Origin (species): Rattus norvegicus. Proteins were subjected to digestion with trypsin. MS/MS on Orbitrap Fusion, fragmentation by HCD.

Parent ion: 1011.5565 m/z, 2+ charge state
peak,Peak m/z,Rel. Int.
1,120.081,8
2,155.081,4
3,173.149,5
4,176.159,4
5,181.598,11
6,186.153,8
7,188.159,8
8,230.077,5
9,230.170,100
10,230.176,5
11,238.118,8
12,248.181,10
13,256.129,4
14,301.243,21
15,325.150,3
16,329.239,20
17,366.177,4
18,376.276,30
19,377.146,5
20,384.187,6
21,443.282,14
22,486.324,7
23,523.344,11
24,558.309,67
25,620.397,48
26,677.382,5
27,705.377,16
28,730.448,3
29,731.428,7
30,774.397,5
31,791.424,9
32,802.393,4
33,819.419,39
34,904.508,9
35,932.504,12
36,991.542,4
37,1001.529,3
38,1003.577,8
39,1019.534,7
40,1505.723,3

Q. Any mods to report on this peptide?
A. Yes, record a TMT 6/10/11-plex tag on the N-terminus and a TMT 6/10/11-plex tag on K14.

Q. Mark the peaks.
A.
376.276	y1 +K[TMT6plex]
523.344	y2 +F
620.397	y3 +P
1003.577	y7
329.239	b1 +[TMT6plex]-V
443.282	b2 +N
558.309	b3 +D
705.377	b4 +F
819.419	b5 +N
932.504	b6 +L
1019.534	b7 +S
730.448	y4-H2O
731.428	y4-NH3
802.393	b5-NH3
1001.529	b7-H2O
301.243	a1
677.382	a4
791.424	a5
904.508	a6
991.542	a7
155.081	int(PG)
230.077	int(ND)
238.118	int(PGT-H2O)
256.129	int(PGT)
377.146	int(NDF)
384.187	int(PGTQ)
120.081	imm(F)
230.170	intact tag

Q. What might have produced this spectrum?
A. {"[TMT6plex]-VNDFNLSPGTQPFK[TMT6plex]": "very strong, 99%"}

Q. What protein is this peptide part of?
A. Eukaryotic translation initiation factor 2A (Eif2a, A0A8I6GH40), residues 217 to 230.

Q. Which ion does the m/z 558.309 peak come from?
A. m/z 558.309 represents b3, namely the first 3 residues (VND), charge 1+.

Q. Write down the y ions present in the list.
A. y1, y2, y3 and y7.